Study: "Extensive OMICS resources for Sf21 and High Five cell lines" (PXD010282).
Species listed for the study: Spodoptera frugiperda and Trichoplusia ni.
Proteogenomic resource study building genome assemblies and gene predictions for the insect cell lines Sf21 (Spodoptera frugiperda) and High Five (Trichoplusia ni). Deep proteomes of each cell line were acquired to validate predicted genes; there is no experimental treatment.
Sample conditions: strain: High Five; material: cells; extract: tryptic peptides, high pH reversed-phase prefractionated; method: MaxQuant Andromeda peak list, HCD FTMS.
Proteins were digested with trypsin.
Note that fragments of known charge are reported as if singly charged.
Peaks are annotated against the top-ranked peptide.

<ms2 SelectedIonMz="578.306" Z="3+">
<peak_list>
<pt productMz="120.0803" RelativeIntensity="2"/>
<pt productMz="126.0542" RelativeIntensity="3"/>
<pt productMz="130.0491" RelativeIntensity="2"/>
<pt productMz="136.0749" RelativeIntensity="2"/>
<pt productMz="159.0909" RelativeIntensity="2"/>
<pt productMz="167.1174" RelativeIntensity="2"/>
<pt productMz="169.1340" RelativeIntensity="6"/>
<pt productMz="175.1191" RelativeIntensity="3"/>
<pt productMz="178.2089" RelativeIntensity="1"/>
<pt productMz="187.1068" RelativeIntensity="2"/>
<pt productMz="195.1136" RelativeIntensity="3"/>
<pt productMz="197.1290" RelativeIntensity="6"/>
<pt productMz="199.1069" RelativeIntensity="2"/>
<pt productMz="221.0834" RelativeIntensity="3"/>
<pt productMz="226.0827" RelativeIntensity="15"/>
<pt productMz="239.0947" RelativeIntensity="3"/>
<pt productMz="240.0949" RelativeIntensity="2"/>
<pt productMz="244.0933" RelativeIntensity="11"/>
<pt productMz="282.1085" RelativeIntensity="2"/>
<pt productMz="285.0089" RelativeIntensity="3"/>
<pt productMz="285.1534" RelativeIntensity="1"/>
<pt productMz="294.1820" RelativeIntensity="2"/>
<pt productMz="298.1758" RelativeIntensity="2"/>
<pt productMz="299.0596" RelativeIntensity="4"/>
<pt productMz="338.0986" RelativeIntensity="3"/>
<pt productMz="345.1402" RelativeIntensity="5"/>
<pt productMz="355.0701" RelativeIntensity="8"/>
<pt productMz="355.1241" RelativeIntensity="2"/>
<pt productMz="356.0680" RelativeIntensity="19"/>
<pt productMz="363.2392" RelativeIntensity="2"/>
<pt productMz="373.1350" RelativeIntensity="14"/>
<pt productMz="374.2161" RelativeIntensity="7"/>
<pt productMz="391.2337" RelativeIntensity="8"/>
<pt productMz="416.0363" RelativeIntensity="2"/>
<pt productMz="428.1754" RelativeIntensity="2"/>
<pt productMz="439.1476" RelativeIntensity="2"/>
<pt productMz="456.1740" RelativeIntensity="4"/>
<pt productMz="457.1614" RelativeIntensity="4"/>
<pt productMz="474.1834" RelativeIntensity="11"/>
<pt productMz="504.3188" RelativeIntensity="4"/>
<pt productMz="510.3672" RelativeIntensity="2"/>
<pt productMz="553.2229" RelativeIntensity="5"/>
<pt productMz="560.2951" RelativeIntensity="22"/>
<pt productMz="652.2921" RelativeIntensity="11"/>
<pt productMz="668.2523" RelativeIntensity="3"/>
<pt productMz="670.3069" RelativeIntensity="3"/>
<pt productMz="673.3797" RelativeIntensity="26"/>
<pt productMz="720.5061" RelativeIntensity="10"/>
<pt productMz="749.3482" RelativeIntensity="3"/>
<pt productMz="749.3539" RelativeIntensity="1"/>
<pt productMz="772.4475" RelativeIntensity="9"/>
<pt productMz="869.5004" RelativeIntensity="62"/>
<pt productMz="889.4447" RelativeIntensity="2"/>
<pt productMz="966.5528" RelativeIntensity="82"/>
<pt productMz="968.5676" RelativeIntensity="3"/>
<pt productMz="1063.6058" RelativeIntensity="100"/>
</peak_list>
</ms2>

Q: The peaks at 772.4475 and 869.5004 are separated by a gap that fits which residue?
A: A gap of 97.0529 fits proline (P), residue mass 97.0528.

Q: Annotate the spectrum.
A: 175.1191 is y1 +R, 374.2161 is y3 +AQ, 560.2951 is y4 +W, 673.3797 is y5 +L, 772.4475 is y6 +V, 869.5004 is y7 +P, 966.5528 is y8 +P, 1063.6058 is y9 +P, 130.0491 is b1 +[Acetyl]-S, 244.0933 is b2 +N, 373.1350 is b3 +E, 474.1834 is b4 +T, 670.3069 is b6 +PV, 226.0827 is b2-H2O, 355.1241 is b3-H2O, 456.1740 is b4-H2O, 457.1614 is b4-NH3, 553.2229 is b5-H2O, 652.2921 is b6-H2O, 749.3482 is b7-H2O, 345.1402 is a3, 167.1174 is internal PP-CO, 169.1340 is internal PV-CO, 195.1136 is internal PP, 197.1290 is internal PV, 199.1069 is internal TP, 294.1820 is internal PVP, 298.1758 is internal TPV, 391.2337 is internal PVPP, 504.3188 is internal PPPVL, 159.0909 is Imm-W

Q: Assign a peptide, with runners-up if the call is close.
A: [Acetyl]-SNETPVPPPVLWAQR, 99%

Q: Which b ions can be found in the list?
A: b1, b2, b3, b4 and b6.

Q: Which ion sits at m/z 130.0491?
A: Identity of m/z 130.0491: b1 - the first residue (S), charge 1+.